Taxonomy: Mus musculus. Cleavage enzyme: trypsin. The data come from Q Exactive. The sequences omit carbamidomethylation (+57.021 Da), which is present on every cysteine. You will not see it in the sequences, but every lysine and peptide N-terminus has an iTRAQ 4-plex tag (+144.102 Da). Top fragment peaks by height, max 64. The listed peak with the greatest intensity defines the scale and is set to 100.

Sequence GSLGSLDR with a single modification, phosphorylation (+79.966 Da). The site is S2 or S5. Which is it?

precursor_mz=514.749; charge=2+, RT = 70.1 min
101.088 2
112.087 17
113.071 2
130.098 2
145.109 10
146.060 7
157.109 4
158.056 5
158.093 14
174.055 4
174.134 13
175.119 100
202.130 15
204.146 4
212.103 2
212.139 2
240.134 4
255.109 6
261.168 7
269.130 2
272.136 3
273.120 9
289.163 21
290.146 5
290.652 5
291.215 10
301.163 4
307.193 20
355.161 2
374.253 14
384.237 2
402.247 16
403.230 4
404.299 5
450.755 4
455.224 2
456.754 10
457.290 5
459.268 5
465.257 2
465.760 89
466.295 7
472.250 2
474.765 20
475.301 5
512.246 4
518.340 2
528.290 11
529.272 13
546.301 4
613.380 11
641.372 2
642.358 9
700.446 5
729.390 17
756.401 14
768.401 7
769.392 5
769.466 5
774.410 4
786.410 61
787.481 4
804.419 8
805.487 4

GSLGS[Phospho]LDR, with S5 as the site. b2 at 289.163, b3 at 402.247 and b4 at 459.268 can be matched with the modification on S5, but not with it on S2.

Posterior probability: 99%
Annotated peaks: 112.087 imm R-NH3, 145.109 cleaved tag, 157.109 y1-H2O, 158.093 y1-NH3, 174.134 a1, 175.119 y1, 202.130 b1, 261.168 a2, 272.136 y2-H2O, 273.120 y2-NH3, 289.163 b2, 290.146 y2, 374.253 a3, 384.237 b3-H2O, 402.247 b3, 403.230 y3, 459.268 b4, 465.760 precursor-H3PO4++, 472.250 y4-H3PO4, 528.290 b5-H3PO4, 529.272 y5-H3PO4, 641.372 b6-H3PO4, 642.358 y6-H3PO4, 729.390 y7-H3PO4, 756.401 b7-H3PO4